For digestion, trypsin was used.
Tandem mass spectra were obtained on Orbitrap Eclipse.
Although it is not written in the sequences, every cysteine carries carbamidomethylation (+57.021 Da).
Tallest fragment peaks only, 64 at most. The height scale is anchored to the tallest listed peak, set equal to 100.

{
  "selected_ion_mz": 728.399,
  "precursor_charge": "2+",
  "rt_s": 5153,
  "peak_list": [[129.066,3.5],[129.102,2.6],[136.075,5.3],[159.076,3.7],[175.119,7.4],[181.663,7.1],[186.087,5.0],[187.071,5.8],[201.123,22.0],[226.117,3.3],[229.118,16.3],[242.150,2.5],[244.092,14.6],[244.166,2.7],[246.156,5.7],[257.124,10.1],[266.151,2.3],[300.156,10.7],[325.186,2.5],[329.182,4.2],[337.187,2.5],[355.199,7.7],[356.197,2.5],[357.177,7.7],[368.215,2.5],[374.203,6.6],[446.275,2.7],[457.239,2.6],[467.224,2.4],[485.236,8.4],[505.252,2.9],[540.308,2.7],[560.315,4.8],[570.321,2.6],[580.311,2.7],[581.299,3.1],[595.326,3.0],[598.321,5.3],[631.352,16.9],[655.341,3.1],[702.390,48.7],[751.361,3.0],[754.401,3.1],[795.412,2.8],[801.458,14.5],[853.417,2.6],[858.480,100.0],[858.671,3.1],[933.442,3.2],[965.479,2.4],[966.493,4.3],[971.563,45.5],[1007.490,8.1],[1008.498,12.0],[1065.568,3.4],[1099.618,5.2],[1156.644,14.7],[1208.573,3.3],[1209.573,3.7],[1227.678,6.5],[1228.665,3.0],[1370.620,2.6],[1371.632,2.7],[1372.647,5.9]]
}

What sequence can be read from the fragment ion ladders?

At charge 2+, a precursor m/z of 728.399 gives a neutral mass of 1454.783 Da.

y series (read from the C-terminus; start 19.018, water plus a proton):
y1 175.119: +156.101 = R
y2 246.156: +71.037 = A
y4 446.275: +200.119 = tentatively L/I + S, or T + V, order unknown
y5 560.315: +114.040 = N
y6 631.352: +71.037 = A
y7 702.390: +71.038 = A
y8 801.458: +99.068 = V
y9 858.480: +57.022 = G
y10 971.563: +113.083 = L/I
y11 1099.618: +128.055 = Q
y12 1156.644: +57.026 = G
y13 1227.678: +71.034 = A
From the final y ion to the whole peptide (MH+): 228.11 = tentatively D + L/I, or E + V, or M + P, order unknown

Series: b; read from: N-terminus; start: a proton (1.007):
b2 229.118: +228.111 = tentatively D + L/I, or E + V, or M + P, order unknown
b3 300.156: +71.038 = A
b4 357.177: +57.021 = G
b5 485.236: +128.059 = Q
b6 598.321: +113.085 = L/I
b7 655.341: +57.020 = G

Result: (228.111 Da)AGQLGVAAN(200.119 Da)AR, incomplete where a mass is shown. Mass does not tell L from I, so L stands for either.

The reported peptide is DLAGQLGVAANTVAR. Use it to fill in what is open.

DL accounts for the 228.111 gap (calc. 228.111).
TV accounts for the 200.119 gap (calc. 200.116).
The whole peptide comes to 1454.784 Da, against 1454.783 measured.

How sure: confident, 99%
Annotated peaks:
  175.12 y1
  246.16 y2
  446.28 y4
  560.32 y5
  631.35 y6
  702.39 y7
  801.46 y8
  858.48 y9
  971.56 y10
  1099.62 y11
  1156.64 y12
  1227.68 y13
  229.12 b2
  300.16 b3
  357.18 b4
  485.24 b5
  598.32 b6
  655.34 b7
  467.22 b5-H2O
  580.31 b6-H2O
  201.12 a2
  329.18 a4
  457.24 a5
  570.32 a6
  129.07 int(AG)
  186.09 int(GQ)
  242.15 int(QL)
  257.12 int(AGQ)